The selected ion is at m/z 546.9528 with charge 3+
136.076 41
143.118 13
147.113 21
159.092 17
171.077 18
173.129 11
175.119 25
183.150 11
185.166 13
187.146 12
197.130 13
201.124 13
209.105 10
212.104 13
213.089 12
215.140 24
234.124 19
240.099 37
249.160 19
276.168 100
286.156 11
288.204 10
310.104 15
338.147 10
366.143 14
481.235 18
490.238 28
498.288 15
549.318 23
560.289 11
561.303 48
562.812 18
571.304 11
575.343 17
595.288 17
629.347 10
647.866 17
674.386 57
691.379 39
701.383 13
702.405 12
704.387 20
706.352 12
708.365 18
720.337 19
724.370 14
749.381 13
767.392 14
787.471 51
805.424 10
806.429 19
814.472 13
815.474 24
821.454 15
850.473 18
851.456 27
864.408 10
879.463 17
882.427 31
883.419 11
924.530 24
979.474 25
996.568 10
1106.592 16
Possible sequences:
1. EQSGLEAHLLGLDTR (99%)
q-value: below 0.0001
Peaks accounted for: 175.12 y1 | 276.17 y2 | 561.30 y5 | 674.39 y6 | 787.47 y7 | 924.53 y8 | 498.29 y9 2+ | 562.81 y10 2+ | 647.87 y12 2+ | 691.38 y13 2+ | 1106.59 y10-H2O | 240.10 b2-H2O | 338.15 internal EAH

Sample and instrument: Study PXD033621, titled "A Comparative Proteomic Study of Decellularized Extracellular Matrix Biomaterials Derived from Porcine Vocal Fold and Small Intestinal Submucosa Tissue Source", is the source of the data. Biological source: Sus scrofa. Experimental condition: material: vocal fold; treatment: decellularized. Proteins were cut into peptides with trypsin. Acquisition instrument: Orbitrap Fusion.